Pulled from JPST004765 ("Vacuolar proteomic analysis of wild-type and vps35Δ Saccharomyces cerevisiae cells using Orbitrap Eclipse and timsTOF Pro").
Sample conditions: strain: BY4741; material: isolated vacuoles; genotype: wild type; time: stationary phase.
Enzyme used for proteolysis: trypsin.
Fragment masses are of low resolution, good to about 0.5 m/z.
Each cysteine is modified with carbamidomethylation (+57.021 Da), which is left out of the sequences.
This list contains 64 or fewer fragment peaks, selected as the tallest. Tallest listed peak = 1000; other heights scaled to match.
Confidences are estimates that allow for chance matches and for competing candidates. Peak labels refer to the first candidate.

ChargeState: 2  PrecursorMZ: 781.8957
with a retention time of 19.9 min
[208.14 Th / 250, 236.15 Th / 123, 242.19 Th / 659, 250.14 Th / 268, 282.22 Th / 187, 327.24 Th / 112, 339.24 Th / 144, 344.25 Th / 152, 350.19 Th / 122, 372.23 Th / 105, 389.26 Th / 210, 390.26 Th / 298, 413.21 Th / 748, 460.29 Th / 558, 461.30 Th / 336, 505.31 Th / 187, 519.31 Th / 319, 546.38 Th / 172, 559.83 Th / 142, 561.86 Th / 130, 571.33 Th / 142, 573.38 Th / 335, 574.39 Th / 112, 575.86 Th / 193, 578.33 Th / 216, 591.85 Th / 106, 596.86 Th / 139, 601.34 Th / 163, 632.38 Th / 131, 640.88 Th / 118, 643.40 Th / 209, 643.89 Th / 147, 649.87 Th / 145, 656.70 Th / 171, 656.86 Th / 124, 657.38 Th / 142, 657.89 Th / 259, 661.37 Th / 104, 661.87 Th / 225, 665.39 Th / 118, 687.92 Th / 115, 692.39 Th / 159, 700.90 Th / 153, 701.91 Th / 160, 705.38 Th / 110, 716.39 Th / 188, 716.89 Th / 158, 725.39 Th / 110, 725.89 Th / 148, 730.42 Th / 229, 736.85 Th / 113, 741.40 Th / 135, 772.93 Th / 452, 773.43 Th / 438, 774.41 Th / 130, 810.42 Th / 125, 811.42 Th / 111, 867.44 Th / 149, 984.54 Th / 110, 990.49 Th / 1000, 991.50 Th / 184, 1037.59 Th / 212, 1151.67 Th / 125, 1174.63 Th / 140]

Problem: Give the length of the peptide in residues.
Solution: 14 amino acid residues.

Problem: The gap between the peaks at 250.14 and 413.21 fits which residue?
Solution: Between the peaks lies a gap of 163.07, matching tyrosine (Y), for which the residue mass is 163.06.

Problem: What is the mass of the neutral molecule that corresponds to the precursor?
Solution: It comes to 1561.777 Da, via (m/z − 1.00728) × 2.

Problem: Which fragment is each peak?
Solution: 250.14 = y3 +SGS | 413.21 = y4 +Y | 990.49 = y9 | 1174.63 = y11 +AL | 661.37 = y12^2 +F | 725.39 = y13^2 +Q | 242.19 = b2 +LQ | 389.26 = b3 +F | 460.29 = b4 +A | 573.38 = b5 +L | 1037.59 = b9 | 519.31 = b9^2 | 372.23 = b3-NH3 | 772.93 = precursor-H2O^2 | 574.39 = b5 iso1 | 991.50 = y9 iso1

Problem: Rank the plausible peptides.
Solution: LQFALPHETLYSGS
P(correct): 99%

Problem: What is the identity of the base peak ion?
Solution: The peak at m/z 990.49 is the ion y9, which here means the last 9 residues (PHETLYSGS), charge 1+.

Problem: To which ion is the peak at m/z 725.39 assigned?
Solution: Peak m/z 725.39 -> y13^2: the last 13 residues (QFALPHETLYSGS), charge 2+.

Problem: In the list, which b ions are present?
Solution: b2, b3, b4, b5 and b9.